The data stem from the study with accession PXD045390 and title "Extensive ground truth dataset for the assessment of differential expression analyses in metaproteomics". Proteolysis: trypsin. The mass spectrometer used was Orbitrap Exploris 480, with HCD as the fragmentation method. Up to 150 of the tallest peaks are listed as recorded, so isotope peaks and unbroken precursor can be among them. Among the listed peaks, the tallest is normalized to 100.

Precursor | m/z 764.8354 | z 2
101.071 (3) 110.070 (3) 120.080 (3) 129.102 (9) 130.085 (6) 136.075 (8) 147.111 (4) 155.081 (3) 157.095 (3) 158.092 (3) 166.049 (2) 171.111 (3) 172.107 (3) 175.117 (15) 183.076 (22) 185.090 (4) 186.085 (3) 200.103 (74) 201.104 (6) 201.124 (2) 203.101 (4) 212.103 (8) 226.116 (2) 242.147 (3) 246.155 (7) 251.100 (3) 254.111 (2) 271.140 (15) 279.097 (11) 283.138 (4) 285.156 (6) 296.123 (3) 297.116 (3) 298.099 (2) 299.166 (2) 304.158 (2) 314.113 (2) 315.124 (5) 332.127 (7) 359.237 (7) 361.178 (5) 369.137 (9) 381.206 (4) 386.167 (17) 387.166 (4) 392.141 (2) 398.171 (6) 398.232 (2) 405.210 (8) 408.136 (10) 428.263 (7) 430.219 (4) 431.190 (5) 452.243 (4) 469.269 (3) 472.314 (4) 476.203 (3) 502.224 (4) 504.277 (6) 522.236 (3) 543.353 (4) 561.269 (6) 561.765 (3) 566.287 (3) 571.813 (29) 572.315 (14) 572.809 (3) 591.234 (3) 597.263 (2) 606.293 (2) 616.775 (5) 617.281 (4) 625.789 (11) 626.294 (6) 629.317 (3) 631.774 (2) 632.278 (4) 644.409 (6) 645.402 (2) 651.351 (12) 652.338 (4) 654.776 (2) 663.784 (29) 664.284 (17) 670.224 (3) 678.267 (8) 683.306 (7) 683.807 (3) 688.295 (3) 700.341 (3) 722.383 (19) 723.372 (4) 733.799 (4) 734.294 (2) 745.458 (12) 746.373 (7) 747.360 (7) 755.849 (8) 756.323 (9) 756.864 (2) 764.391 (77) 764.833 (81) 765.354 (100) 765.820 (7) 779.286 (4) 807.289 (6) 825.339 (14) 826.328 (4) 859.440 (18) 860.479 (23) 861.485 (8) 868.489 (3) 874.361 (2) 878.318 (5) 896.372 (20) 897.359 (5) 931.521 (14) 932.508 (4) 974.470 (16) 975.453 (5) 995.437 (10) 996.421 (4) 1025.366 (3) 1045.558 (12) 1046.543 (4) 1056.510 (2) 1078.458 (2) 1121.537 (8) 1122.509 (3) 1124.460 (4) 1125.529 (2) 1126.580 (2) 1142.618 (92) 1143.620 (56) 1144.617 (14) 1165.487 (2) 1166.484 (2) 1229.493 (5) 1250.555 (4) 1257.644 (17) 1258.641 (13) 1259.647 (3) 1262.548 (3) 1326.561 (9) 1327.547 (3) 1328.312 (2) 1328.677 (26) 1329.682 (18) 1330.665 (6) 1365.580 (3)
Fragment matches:
175.117	y1
304.158	y2
405.210	y3
504.277	y4
651.351	y5
722.383	y6
859.440	y7
430.219	y7 2+
974.470	y8
1121.537	y9
561.269	y9 2+
1250.555	y10
625.789	y10 2+
1365.580	y11
683.306	y11 2+
279.097	b2
408.136	b3
670.224	b5
807.289	b6
878.318	b7
1124.460	b9
158.092	y1-NH3
616.775	y10-H2O 2+
251.100	a2
756.323	prec-NH3 2+
764.833	prec 2+
392.141	int. DEF
110.070	immonium H
120.080	immonium F
136.075	immonium Y
617.281	y10-H2O 2+ 13C
626.294	y10 2+ 13C
683.807	y11 2+ 13C
Candidate sequences: {"YDEFDHAFVTER": 0.99}
PTMs: none | Elemental formula: C69H93N17O23 | Theoretical neutral mass: 1527.6630 Da | Matched intensity: 22% | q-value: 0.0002 | Stretches of unproven order: none
Probably co-isolated: AQADPNADTTALLAR, charge 2, m/z 764.39; its peaks: b2 200.103, y2 246.155, b3 271.140, y3 359.237, b4 386.167, b6 597.263, y6 644.409, y7 745.458, y8 860.479, y9 931.521, y10 1045.558, y11 1142.618, y12 1257.644, y13 1328.677